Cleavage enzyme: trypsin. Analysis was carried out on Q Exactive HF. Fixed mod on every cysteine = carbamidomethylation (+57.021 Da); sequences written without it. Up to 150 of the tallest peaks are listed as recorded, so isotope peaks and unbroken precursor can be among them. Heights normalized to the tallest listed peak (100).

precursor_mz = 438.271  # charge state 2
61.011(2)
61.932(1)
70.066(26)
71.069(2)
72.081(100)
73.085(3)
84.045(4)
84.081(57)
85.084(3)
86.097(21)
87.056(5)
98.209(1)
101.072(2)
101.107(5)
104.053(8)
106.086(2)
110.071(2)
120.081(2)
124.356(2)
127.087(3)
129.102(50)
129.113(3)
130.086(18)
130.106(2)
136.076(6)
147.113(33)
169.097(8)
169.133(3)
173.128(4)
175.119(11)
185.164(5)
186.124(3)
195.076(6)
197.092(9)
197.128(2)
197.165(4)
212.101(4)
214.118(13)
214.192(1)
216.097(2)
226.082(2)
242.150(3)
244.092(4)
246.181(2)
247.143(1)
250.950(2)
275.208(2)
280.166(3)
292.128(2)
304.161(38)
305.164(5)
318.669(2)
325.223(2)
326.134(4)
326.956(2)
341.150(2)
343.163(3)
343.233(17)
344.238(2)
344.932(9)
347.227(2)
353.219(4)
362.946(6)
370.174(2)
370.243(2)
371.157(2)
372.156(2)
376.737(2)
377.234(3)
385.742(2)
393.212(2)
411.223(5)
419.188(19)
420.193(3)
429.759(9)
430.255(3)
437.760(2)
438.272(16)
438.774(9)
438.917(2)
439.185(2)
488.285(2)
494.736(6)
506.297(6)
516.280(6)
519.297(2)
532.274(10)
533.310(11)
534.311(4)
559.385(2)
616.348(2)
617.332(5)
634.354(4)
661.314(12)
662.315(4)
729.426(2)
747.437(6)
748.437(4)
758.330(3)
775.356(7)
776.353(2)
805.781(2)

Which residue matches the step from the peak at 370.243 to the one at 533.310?
Subtraction gives 163.067, which matches the residue mass of tyrosine (Y) (163.063).

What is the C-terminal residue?
Residue: lysine (K).

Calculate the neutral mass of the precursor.
Applying (m/z − 1.00728) × 2 yields 874.527 Da.

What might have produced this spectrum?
{"KLQYPVK": 0.99}

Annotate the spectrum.
y1 at 147.113, y2 at 246.181, y3 at 343.233, y4 at 506.297, y5 at 634.354, y6 at 747.437, b3 at 370.243, b4 at 533.310, b6 at 729.426, y1-H2O at 129.102, y1-NH3 at 130.086, y3-H2O at 325.223, y4-H2O at 488.285, y5-NH3 at 617.332, b3-NH3 at 353.219, b4-NH3 at 516.280, a1 at 101.107, a2 at 214.192, precursor-NH3(2+) at 429.759, precursor(2+) at 438.272, int. PV-CO at 169.133, int. PV at 197.128, int. LQ at 242.150, int. QY at 292.128, imm(P) at 70.066, imm(V) at 72.081, imm(Q-NH3) at 84.045, imm(K-NH3) at 84.081, imm(L/I) at 86.097, imm(Q) at 101.072, imm(Y) at 136.076, imm(P) iso1 at 71.069, imm(V) iso1 at 73.085, imm(K-NH3) iso1 at 85.084, y1-H2O iso1 at 130.106, y3 iso1 at 344.238, precursor(2+) iso1 at 438.774, b4 iso1 at 534.311, y6 iso1 at 748.437
Probable co-eluting peptide: VNELDER/2 at m/z 437.72, with y1 at 175.119, b2 at 214.118, y2 at 304.161, b3 at 343.163, y3 at 419.188, y4 at 532.274, y5 at 661.314, y6 at 775.356